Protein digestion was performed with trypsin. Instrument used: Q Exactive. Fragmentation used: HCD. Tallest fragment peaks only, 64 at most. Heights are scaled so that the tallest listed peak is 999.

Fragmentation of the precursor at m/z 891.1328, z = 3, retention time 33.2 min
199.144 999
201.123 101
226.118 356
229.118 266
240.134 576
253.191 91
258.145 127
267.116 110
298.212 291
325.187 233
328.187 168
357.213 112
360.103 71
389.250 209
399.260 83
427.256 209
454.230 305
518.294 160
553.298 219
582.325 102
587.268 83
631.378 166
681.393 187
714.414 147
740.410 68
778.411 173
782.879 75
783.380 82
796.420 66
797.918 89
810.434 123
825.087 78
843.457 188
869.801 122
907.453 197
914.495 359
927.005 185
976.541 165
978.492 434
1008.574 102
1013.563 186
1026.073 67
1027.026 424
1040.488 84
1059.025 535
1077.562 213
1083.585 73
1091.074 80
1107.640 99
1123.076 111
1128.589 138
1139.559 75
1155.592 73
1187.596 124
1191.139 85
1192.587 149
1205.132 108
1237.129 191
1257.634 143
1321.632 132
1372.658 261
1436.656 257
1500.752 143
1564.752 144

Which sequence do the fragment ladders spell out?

For precursor m/z 891.1328 and charge 3+: neutral mass 2670.377 Da.

From a start of water plus a proton (19.018), the y ions read from the C-terminal end:
y? 389.250: +370.232 = a gap, not read here
y? 518.294: +129.044 = E
y? 631.378: +113.084 = L/I
y? 778.411: +147.033 = M(+15.99)
y? 907.453: +129.042 = E
y? 978.492: +71.039 = A
y? 1077.562: +99.070 = V
y? 1192.587: +115.025 = D
y? 1321.632: +129.045 = E
y? 1436.656: +115.024 = D
y? 1564.752: +128.096 = K
Remaining mass between the last y ion and MH+: 1106.63 = a gap, not read here

The b ions, taken from the N-terminus, build up from a proton (1.007):
b2 199.144: +198.137 = perhaps V + V
b3 298.212: +99.068 = V
b4 427.256: +129.044 = E
b? 1008.574: +581.318 = a gap, not read here
b? 1107.640: +99.066 = V

Putting the steps together: <gap 198.137>VE<gap 581.318>VKDEDVAEM[Oxidation]LE<gap 370.232>. This is not a full sequence. Each L may be isoleucine.

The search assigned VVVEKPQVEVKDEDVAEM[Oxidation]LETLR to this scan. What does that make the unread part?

VV accounts for the 198.137 gap (calc. 198.137).
KPQVE accounts for the 581.318 gap (calc. 581.317).
TLR accounts for the 370.232 gap (calc. 370.233).
Its calculated mass is 2670.379 Da, and the precursor gives 2670.377.

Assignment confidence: firm
Ions assigned: 199.144 (b2) | 201.123 (internal VE-CO) | 226.118 (internal PQ) | 229.118 (internal VE) | 240.134 (internal EK-H2O) | 258.145 (internal EK) | 298.212 (b3) | 325.187 (internal PQV) | 328.187 (internal VVE) | 357.213 (internal VEK) | 360.103 (internal DED) | 389.250 (y3) | 399.260 (a4) | 427.256 (b4) | 454.230 (y7^2+) | 518.294 (y4) | 553.298 (internal PQVEV) | 631.378 (y5) | 681.393 (internal PQVEVK) | 714.414 (y6-CH4SO) | 740.410 (b13^2+) | 778.411 (y6) | 782.879 (y13^2+) | 783.380 (y13^2+ isotope) | 797.918 (b14^2+) | 825.087 (y21^3+) | 843.457 (y7-CH4SO) | 869.801 (precursor-CH4SO^3+) | 907.453 (y7) | 914.495 (y8-CH4SO) | 978.492 (y8) | 1008.574 (b9) | 1013.563 (y9-CH4SO) | 1027.026 (y18-CH4SO^2+) | 1059.025 (y18^2+) | 1077.562 (y9) | 1091.074 (y19-CH4SO^2+) | 1107.640 (b10) | 1123.076 (y19^2+) | 1128.589 (y10-CH4SO) | 1155.592 (y20-CH4SO^2+) | 1187.596 (y20^2+) | 1192.587 (y10) | 1205.132 (y21-CH4SO^2+) | 1237.129 (y21^2+) | 1257.634 (y11-CH4SO) | 1321.632 (y11) | 1372.658 (y12-CH4SO) | 1436.656 (y12) | 1500.752 (y13-CH4SO) | 1564.752 (y13)